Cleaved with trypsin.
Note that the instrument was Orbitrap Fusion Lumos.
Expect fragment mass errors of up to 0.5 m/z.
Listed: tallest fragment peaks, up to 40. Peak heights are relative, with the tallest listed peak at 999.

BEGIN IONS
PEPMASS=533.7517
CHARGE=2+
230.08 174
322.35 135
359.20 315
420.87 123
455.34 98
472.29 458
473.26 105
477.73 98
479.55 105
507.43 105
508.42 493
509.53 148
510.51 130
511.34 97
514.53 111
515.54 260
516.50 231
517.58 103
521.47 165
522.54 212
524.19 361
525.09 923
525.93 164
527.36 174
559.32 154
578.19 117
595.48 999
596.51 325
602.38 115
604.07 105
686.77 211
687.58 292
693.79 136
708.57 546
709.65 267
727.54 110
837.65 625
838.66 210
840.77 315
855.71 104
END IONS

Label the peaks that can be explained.
322.35 is y2 +FR, 508.42 is y3 +W, 595.48 is y4 +S, 708.57 is y5 +L, 837.65 is y6 +E, 230.08 is b2 +ND, 359.20 is b3 +E, 472.29 is b4 +L, 559.32 is b5 +S, 455.34 is b4-NH3, 727.54 is b6-H2O, 525.09 is p-H2O²⁺, 473.26 is b4 iso1, 509.53 is y3 iso1, 596.51 is y4 iso1, 709.65 is y5 iso1, 838.66 is y6 iso1

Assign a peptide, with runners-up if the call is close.
NDELSWFR - 99%

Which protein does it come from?
ABC-type xenobiotic transporter (SELMODRAFT_128670, D8SZP6), residues 508 to 515 (not unique: other genes encoding it, 1).

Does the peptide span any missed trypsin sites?
No.

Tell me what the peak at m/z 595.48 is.
m/z 595.48 is y4: the last 4 residues (SWFR), charge 1+.